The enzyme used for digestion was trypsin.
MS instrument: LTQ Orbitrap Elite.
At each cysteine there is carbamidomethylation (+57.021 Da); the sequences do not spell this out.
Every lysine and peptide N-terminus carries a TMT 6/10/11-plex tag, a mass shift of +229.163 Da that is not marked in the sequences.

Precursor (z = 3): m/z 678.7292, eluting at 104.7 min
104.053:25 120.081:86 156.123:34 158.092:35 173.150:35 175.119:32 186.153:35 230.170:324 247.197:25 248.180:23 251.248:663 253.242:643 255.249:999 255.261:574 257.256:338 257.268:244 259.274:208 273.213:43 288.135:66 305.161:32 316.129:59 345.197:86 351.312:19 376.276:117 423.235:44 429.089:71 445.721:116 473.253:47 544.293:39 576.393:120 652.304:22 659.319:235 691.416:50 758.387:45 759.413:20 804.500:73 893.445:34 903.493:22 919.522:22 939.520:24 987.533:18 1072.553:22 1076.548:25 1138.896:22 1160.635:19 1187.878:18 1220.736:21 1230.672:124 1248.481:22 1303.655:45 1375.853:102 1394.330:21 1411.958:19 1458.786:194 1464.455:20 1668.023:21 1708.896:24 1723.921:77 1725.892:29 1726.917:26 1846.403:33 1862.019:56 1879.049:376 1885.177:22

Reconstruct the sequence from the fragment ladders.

The neutral mass is 2033.166 Da for the 3+ precursor at m/z 678.7292.

The y series goes from the C-terminus, and its starting value is water plus a proton (19.018):
y1 376.276: +357.258 = K(+229.16)
y3 576.393: +200.117 = a gap consistent with L/I + S, or T + V
y4 691.416: +115.023 = D
y5 804.500: +113.084 = L/I
y6 919.522: +115.022 = D
y8 1375.853: +456.331 = a gap consistent with K(+229.16) + V
Step from the last y ion to MH+: 658.32 = an unassigned stretch

b series, N-terminal end first, starting from the mass of a proton (1.007):
b1 345.197: +344.190 = D with the terminal +229.16
b2 473.253: +128.056 = Q
b3 544.293: +71.040 = A
b4 659.319: +115.026 = D
b5 758.387: +99.068 = V
b7 1230.672: +472.285 = a gap consistent with D + K(+229.16)
b9 1458.786: +228.114 = a gap consistent with D + L/I, or E + V
Final b -> MH+ less water: 557.38 = an unassigned stretch

Joining the ladders at b 758.387 and y 919.522: 357.27 = K(+229.16)

Result: DQADVKDLD[gap 200.117]K, incomplete where a mass is shown. Any L could be I.

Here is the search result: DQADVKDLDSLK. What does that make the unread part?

200.117 Da is SL, whose residues add up to 200.116.
Calculated mass 2033.161 Da; observed 2033.166 Da.

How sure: 0.99
Annotated peaks: 230.170 cleaved tag | 659.319 b4 | 1458.786 b9 | 1230.672 b7 | 576.393 y3 | 376.276 y1 | 1375.853 y8 | 345.197 b1 | 804.500 y5 | 691.416 y4 | 473.253 b2 | 758.387 b5 | 544.293 b3 | 919.522 y6